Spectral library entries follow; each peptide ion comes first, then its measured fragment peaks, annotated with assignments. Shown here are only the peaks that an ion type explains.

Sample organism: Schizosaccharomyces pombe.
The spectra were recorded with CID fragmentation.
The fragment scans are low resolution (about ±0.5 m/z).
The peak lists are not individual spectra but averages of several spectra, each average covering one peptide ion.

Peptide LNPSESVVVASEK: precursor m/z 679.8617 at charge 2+
Masse 228.00 Int. 7 = b2
Masse 363.30 Int. 7 = y3
Masse 434.30 Int. 6 = y4
Masse 533.20 Int. 4 = y5
Masse 541.20 Int. 4 = b5
Masse 557.40 Int. 9 = y11-H2O²⁺
Masse 566.40 Int. 100 = y11²⁺
Masse 615.30 Int. 4 = y6-NH3
Masse 632.40 Int. 7 = y6
Masse 731.50 Int. 3 = y7
Masse 818.50 Int. 11 = y8
Masse 819.50 Int. 4 = y8 iso1
Masse 996.50 Int. 7 = b10
Masse 1131.50 Int. 77 = y11
Masse 1132.60 Int. 24 = y11 iso1
Confidence: 99%

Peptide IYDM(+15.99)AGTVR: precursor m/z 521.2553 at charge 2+
Masse 175.20 Int. 3 = y1
Masse 249.20 Int. 23 = a2
Masse 274.10 Int. 3 = y2
Masse 277.20 Int. 10 = b2
Masse 375.20 Int. 4 = y3
Masse 392.30 Int. 4 = b3
Masse 432.30 Int. 20 = y4
Masse 433.30 Int. 2 = y4 iso1
Masse 464.80 Int. 10 = y8²⁺
Masse 485.30 Int. 2 = y5-H2O
Masse 503.10 Int. 25 = y5
Masse 504.10 Int. 8 = y5 iso1
Masse 511.90 Int. 38 = precursor-H2O²⁺
Masse 539.10 Int. 4 = b4
Masse 610.20 Int. 9 = b5
Masse 650.40 Int. 10 = y6
Masse 765.30 Int. 100 = y7
Masse 768.20 Int. 2 = b7
Masse 928.40 Int. 11 = y8
Masse 929.40 Int. 3 = y8 iso1
Confidence: 99%

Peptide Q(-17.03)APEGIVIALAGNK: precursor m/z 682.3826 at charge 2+
Masse 318.20 Int. 6 = y3
Masse 389.30 Int. 13 = y4
Masse 466.20 Int. 8 = b5
Masse 502.40 Int. 10 = y5
Masse 551.30 Int. 19 = a6
Masse 556.30 Int. 2 = y6-NH3
Masse 573.40 Int. 20 = y6
Masse 579.20 Int. 73 = b6
Masse 591.40 Int. 33 = y12²⁺
Masse 660.40 Int. 5 = b7-H2O
Masse 673.40 Int. 14 = precursor-H2O²⁺
Masse 768.50 Int. 13 = y8-NH3
Masse 785.40 Int. 100 = y8
Masse 786.50 Int. 4 = y8 iso1
Masse 791.30 Int. 20 = b8
Masse 862.40 Int. 17 = b9
Masse 955.60 Int. 3 = y10
Masse 975.40 Int. 20 = b10
Masse 1046.50 Int. 16 = b11
Masse 1103.50 Int. 4 = b12
Confidence: 99%